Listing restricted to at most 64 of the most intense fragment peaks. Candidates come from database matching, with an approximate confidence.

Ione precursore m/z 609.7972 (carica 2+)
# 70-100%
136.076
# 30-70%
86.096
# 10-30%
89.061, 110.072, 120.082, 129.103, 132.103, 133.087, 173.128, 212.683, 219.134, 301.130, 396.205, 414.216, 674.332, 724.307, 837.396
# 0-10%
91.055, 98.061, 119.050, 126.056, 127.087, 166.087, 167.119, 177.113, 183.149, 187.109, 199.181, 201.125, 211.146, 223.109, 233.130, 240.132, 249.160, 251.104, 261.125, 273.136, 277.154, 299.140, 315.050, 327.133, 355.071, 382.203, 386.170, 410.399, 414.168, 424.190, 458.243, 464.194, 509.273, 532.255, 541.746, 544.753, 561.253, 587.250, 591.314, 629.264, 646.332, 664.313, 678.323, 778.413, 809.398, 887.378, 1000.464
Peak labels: y1 at 132.103, y2 at 219.134, y3 at 382.203, b2 at 301.130, b3 at 414.216, b5 at 674.332, b6 at 837.396, b7 at 1000.464, y2-H2O at 201.125, b3-H2O at 396.205, a2 at 273.136, a6 at 809.398, LP-CO internal at 183.149, LP internal at 211.146, YS-CO internal at 223.109, PY-CO internal at 233.130, YL-CO internal at 249.160, YS internal at 251.104, PY internal at 261.125, YL internal at 277.154, YY-CO internal at 299.140, YY internal at 327.133, YYS internal at 414.168, PYY internal at 424.190, PYYY internal at 587.250, immonium L/I at 86.096, immonium H at 110.072, immonium Y at 136.076
First choice: HYLPYYYSI
Posterior probability: 0.99
Not ruled out: none in contention
Theoretical neutral mass: 1217.5757 Da
Precursor error: +3.4 ppm
Matched intensity: 65%
Bonds covered: 6 of 8
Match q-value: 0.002
Neutral mass: 1217.580 Da
Residues the ladder does not order: H1-Y2, P4-Y5

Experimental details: This sample is of Homo sapiens origin. The peptides were measured without protease digestion. Measured on orbitrap.